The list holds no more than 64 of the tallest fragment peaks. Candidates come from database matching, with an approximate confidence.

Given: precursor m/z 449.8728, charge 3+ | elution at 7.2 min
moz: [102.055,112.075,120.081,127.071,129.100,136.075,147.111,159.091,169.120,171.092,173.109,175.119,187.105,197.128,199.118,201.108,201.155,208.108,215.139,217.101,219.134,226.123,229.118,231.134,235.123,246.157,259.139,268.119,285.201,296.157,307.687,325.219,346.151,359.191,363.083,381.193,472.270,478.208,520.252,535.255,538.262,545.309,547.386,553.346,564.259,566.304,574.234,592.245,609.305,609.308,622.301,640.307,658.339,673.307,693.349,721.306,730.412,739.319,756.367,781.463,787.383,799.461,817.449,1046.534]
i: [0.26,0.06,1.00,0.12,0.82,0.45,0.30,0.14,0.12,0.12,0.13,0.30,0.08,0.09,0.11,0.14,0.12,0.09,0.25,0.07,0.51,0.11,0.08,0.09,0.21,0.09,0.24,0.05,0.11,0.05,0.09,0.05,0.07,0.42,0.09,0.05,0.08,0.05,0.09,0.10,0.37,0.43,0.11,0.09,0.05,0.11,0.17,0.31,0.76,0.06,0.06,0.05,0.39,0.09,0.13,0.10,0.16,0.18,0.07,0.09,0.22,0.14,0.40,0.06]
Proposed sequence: HPENGGFAEYAR - 99%
Modifications: none; Chemical formula: C59H82N18O19; Calculated monoisotopic mass: 1346.6004 Da; Error: -2.8 ppm; Stretches of unproven order: H1-P2, E3-N4, E9-Y10
Assignments:
- y1, 175.119
- y2, 246.157
- y4, 538.262
- y5, 609.305
- y6, 756.367
- b2, 235.123
- b4, 478.208
- b5^2, 268.119
- b6, 592.245
- b7, 739.319
- y4-H2O, 520.252
- b3-H2O, 346.151
- b6-H2O, 574.234
- b7-H2O, 721.306
- a6, 564.259
- E immonium, 102.055
- F immonium, 120.081
- Y immonium, 136.075

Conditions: Digestion protease: trypsin.